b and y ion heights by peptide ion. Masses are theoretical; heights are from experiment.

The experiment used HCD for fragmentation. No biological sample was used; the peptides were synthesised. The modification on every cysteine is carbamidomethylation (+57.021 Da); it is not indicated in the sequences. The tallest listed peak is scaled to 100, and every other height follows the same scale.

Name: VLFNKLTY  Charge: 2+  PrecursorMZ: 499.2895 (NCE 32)
182.081 55 y1
213.160 84 b2
283.129 29 y2
360.228 2 b3
393.213 3 y6^2
396.213 4 y3
474.271 3 b4
524.308 40 y4
602.366 4 b5
638.351 45 y5
715.450 18 b6
785.419 100 y6
816.498 8 b7
898.503 21 y7

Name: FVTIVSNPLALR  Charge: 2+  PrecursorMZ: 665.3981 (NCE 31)
175.119 5 y1
247.144 40 b2
288.203 4 y2
342.214 2 y6^2
348.192 31 b3
359.240 6 y3
461.276 9 b4
472.324 1 y4
542.330 4 y10^2
560.344 3 b5
569.377 33 y5
683.420 20 y6
770.452 88 y7
869.520 100 y8
982.604 26 y9
1083.652 62 y10
1182.720 2 y11

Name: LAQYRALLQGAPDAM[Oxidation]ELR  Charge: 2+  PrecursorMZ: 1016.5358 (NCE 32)
175.119 33 y1
288.203 50 y2
635.318 50 y5
1185.674 33 b11
1397.754 100 b13

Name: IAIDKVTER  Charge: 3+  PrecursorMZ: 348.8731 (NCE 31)
175.119 32 y1
185.128 28 b2
304.162 7 y2
316.690 24 y5^2
374.203 38 y6^2
405.209 68 y3
430.745 22 y7^2
466.264 39 y8^2
504.278 86 y4
632.373 50 y5
747.400 100 y6
860.484 2 y7

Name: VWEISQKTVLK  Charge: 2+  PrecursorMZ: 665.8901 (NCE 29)
147.113 32 y1
260.197 19 y2
286.155 81 b2
359.265 5 y3
415.198 43 b3
460.313 10 y4
523.316 19 y9^2
528.282 5 b4
588.408 9 y5
616.356 53 y10^2
716.466 10 y6
803.499 67 y7
916.583 62 y8
972.515 6 b8
1045.625 100 y9
1184.667 9 b10
1231.704 8 y10

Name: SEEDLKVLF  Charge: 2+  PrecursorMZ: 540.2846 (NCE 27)
166.086 78 y1
217.082 100 b2
279.170 22 y2
346.124 10 b3
378.239 2 y3
401.203 3 b7^2
432.247 2 y7^2
457.745 3 b8^2
461.151 11 b4
496.769 1 y8^2
506.334 18 y4
574.235 15 b5
619.418 17 y5
702.330 10 b6
734.445 28 y6
801.399 58 b7
863.487 74 y7
914.483 45 b8
992.530 1 y8

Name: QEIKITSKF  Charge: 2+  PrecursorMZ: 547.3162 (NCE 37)
166.086 82 y1
258.108 69 b2
294.181 68 y2
357.213 2 b6^2
362.224 9 y6^2
381.213 36 y3
418.766 3 y7^2
464.777 27 b8^2
482.261 68 y4
499.287 5 b4
595.345 100 y5
612.372 8 b5
713.419 5 b6
723.440 36 y6
836.524 25 y7
928.546 2 b8
965.567 5 y8

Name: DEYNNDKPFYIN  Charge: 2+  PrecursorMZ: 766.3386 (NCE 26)
133.061 43 y1
245.077 77 b2
246.145 46 y2
408.140 18 b3
409.208 8 y3
522.183 9 b4
556.277 4 y4
562.238 10 b9^2
643.770 19 b10^2
653.329 23 y5
700.312 5 b11^2
751.253 19 b6
781.424 15 y6
896.451 19 y7
1010.494 24 y8
1123.469 58 b9
1124.537 41 y9
1286.532 100 b10
1399.616 9 b11

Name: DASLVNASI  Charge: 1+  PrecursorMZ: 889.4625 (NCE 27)
187.071 4 b2
219.134 12 y2
274.103 49 b3
290.171 7 y3
387.187 100 b4
404.214 15 y4
486.256 66 b5
503.282 14 y5
600.299 16 b6
616.366 2 y6
671.336 91 b7
703.398 2 y7
758.368 13 b8

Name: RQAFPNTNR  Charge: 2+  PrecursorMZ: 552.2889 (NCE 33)
175.119 75 y1
285.167 7 b2
289.162 6 y2
301.156 3 y5^2
356.204 17 b3
357.688 3 b6^2
390.210 7 y3
408.212 4 b7^2
465.233 5 b8^2
503.272 100 b4
600.325 3 b5
601.305 41 y5
714.368 40 b6
748.374 22 y6
815.416 15 b7
819.411 56 y7
929.459 46 b8
947.469 84 y8

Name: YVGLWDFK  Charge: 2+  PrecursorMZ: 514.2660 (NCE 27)
147.113 2 y1
263.139 19 b2
294.181 12 y2
320.160 5 b3
409.208 4 y3
595.287 9 y4
708.372 3 y5
765.393 100 y6
864.461 11 y7

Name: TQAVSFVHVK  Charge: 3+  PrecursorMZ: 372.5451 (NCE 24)
147.113 7 y1
192.124 4 y3^2
230.114 34 b2
241.658 3 y4^2
246.181 8 y2
301.151 8 b3
315.192 4 y5^2
358.708 22 y6^2
383.240 26 y3
400.219 2 b4
408.242 12 y7^2
443.761 13 y8^2
482.309 26 y4
487.251 2 b5
507.790 1 y9^2
629.377 22 y5
716.409 100 y6
815.477 6 y7

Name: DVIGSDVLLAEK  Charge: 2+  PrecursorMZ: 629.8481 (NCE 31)
147.113 6 y1
215.103 55 b2
276.155 5 y2
328.187 7 b3
347.193 16 y3
385.208 7 b4
460.277 14 y4
472.240 9 b5
522.800 5 y10^2
573.361 13 y5
672.429 10 y6
686.336 2 b7
787.456 10 y7
874.488 21 y8
931.509 100 y9
1044.594 39 y10

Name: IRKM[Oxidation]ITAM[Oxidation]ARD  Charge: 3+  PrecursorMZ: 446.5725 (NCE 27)
134.045 2 y1
254.613 3 y4^2
270.192 6 b2
273.165 18 b4^2
290.131 10 y5^2
329.707 28 b5^2
340.655 13 y6^2
361.183 26 y3
380.231 28 b6^2
397.197 2 y7^2
398.287 20 b3
415.749 15 b7^2
470.715 2 y8^2
489.267 3 b8^2
508.218 47 y4
534.762 5 y9^2
545.323 18 b4
579.255 100 y5
612.813 10 y10^2
658.407 9 b5
680.303 58 y6
759.455 3 b6
793.387 8 y7